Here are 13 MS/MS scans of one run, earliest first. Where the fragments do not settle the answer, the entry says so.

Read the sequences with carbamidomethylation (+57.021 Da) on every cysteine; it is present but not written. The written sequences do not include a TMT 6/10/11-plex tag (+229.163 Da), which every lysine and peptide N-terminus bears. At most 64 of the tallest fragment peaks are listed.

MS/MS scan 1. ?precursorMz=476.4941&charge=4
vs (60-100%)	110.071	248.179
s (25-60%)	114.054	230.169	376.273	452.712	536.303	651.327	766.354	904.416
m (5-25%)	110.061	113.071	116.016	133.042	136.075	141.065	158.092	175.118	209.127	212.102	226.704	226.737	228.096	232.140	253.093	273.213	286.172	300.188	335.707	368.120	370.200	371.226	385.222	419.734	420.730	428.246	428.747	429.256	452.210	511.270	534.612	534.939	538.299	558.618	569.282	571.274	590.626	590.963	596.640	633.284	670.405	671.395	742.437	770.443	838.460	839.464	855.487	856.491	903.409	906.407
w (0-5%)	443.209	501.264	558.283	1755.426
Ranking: no peptide assigned

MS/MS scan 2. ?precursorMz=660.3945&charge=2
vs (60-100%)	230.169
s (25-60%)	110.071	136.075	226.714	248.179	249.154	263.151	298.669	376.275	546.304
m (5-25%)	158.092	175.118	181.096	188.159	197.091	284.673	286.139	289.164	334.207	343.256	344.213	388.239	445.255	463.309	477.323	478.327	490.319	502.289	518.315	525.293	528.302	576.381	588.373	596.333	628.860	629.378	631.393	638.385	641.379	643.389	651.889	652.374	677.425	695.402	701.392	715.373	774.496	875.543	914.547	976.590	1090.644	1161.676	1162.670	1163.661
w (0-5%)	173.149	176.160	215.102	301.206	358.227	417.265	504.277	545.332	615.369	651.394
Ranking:
1. NTTLPTSK (prob. 85%)
PTMs: only the fixed ones
Molecular formula: C52[13C]8H104N12[15N]2O18
Bond coverage: 5 of 7
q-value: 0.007
Assigned peaks:
376.275  y1
463.309  y2
774.496  y5
875.543  y6
976.590  y7
344.213  b1
445.255  b2
546.304  b3
643.389  y4-18
528.302  b3-18
641.379  b4-18
417.265  a2
518.315  a3
651.394  parent-18^2
651.889  parent-17^2
230.169  whole tag

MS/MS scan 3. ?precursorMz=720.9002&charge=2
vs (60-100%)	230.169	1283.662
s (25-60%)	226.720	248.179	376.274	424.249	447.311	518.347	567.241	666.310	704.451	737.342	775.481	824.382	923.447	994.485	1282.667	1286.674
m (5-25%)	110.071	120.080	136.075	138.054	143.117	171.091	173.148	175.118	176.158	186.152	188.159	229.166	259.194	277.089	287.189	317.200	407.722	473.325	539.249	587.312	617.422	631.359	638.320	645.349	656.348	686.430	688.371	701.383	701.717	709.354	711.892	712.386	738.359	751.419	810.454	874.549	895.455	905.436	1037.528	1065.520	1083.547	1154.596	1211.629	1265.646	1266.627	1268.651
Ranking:
1. ESQYSVAAK (prob. 60%)
Assigned peaks:
376.274  y1
447.311  y2
518.347  y3
617.422  y4
704.451  y5
737.342  b4
824.382  b5
923.447  b6
994.485  b7
1065.520  b8
686.430  y5-18
905.436  b6-18
709.354  a4
895.455  a6
1037.528  a8
711.892  parent-18^2
712.386  parent-17^2
136.075  imm Y
230.169  whole tag

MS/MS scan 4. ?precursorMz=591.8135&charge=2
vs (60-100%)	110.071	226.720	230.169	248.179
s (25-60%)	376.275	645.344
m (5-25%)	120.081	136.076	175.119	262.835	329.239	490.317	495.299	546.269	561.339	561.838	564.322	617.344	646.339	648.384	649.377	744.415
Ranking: unassigned

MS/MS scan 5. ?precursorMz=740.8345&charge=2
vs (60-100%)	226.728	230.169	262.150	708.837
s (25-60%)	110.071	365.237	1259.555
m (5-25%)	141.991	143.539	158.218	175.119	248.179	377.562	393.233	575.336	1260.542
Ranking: none found

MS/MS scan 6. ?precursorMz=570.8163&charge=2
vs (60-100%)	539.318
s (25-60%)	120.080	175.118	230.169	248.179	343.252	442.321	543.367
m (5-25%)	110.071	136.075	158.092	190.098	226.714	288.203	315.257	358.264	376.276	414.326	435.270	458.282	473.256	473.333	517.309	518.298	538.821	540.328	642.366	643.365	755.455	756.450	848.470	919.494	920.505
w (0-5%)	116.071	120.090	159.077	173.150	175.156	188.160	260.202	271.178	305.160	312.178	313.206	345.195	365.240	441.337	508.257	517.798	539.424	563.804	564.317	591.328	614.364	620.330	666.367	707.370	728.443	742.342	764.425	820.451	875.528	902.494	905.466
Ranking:
1. LM(ox)SEFLR (prob. 90%)
PTMs: oxidation on M2
Molecular formula: C48[13C]4H86N11[15N]O14S
Bond coverage: 5 of 6
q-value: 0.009
Protein: Uncharacterized protein (AN1_LOCUS17372, A0A654FMJ6)
Assigned peaks:
175.118  y1
288.203  y2
435.270  y3
564.317  y4
343.252  b1
158.092  y1-17
271.178  y2-17
642.366  b4-64
315.257  a1
538.821  parent-64^2
120.080  imm F
230.169  whole tag

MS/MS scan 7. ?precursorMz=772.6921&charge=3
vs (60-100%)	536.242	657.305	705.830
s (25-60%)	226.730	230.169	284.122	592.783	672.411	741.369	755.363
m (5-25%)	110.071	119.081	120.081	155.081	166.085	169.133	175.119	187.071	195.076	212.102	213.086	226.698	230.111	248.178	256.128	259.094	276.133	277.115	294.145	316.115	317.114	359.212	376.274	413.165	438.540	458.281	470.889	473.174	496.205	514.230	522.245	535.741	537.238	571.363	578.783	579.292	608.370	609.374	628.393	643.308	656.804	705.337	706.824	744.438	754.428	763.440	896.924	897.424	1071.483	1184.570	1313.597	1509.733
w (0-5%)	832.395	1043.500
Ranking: unassigned

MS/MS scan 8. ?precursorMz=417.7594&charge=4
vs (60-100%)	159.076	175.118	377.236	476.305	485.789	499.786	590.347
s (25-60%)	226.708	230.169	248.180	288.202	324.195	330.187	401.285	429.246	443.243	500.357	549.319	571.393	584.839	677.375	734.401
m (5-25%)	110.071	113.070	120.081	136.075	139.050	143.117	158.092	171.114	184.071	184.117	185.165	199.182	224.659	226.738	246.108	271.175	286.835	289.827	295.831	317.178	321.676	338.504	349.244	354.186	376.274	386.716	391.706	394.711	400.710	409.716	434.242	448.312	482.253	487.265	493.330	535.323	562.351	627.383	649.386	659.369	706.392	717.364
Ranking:
1. HDEKTVVLIR (prob. 95%)
PTMs: only the fixed ones
Molecular formula: C69[13C]8H132N18[15N]2O20
Bond coverage: 6 of 9
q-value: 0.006
Protein: Replication protein A1-like protein (Q9FHV9)
Assigned peaks:
175.118  y1
288.202  y2
401.285  y3
500.357  y4
184.117  b1^2
482.253  b2
584.839  b6^2
158.092  y1-17
271.175  y2-17
110.071  imm H
230.169  whole tag

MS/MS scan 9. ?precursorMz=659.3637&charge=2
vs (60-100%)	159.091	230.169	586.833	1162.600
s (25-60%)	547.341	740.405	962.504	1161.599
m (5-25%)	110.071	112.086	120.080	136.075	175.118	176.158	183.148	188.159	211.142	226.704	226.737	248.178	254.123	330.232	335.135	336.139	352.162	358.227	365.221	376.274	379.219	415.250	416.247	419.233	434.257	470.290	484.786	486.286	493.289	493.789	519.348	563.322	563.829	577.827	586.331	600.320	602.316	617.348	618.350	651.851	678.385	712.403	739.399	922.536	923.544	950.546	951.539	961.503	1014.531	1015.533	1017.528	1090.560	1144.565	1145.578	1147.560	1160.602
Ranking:
1. AGDLSAAVSAAR (prob. 65%)
2. ANRNVDIMR (prob. 15%)
Another sequence also explains some of the peaks.
Assigned peaks, taking the likeliest candidate:
175.118  y1
1017.528  y11
358.227  b2
586.331  b4
486.286  y5-17
330.232  a2
112.086  imm R-17
230.169  whole tag

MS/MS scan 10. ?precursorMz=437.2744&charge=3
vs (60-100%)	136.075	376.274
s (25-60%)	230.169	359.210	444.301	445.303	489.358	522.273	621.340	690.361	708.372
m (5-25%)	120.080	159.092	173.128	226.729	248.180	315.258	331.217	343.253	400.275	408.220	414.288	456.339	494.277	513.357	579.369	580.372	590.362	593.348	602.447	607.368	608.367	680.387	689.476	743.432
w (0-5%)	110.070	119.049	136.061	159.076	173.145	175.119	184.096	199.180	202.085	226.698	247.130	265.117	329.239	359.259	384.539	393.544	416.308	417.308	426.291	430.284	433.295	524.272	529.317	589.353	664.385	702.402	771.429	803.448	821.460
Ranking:
1. EYVSLLK (prob. 95%)
PTMs: only the fixed ones
Molecular formula: C56[13C]8H106N10[15N]2O16
Bond coverage: 6 of 6
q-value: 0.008
Assigned peaks:
376.274  y1
489.358  y2
602.447  y3
689.476  y4
359.210  b1
522.273  b2
621.340  b3
708.372  b4
821.460  b5
690.361  b4-18
803.448  b5-18
331.217  a1
494.277  a2
593.348  a3
680.387  a4
136.075  imm Y
230.169  whole tag

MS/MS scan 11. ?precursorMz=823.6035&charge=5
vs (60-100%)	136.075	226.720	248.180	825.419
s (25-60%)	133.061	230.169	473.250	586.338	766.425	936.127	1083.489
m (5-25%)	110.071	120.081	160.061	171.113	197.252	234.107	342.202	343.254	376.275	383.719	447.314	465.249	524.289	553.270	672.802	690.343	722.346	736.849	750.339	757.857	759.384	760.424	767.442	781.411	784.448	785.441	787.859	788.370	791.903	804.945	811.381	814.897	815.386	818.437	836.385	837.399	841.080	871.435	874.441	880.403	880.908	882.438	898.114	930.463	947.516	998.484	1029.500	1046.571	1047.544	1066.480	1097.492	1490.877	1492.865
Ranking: unassigned

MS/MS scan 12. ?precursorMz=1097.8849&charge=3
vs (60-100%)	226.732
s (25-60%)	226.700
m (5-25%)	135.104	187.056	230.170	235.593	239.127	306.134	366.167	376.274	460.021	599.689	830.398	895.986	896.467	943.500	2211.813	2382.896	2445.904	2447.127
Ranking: no peptide assigned

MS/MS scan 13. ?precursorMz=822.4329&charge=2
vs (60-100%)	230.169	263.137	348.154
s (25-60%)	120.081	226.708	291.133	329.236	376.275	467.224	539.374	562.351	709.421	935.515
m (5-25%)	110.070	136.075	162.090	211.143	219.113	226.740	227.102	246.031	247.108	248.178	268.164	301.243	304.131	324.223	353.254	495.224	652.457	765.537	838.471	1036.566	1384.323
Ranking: no reliable match

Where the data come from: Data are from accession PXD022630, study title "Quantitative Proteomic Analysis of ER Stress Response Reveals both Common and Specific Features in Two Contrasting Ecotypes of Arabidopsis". Origin (species): Arabidopsis thaliana. Whole 9-day-old seedlings treated 12 h with 5 µg/mL tunicamycin or untreated; urea lysis, TCA precipitation, trypsin digestion, TMT labelling, high-pH reverse-phase fractionation, nanoLC-MS/MS on Q Exactive Plus. Experimental condition: material: whole seedlings. Enzyme: trypsin. Fragmentation = HCD.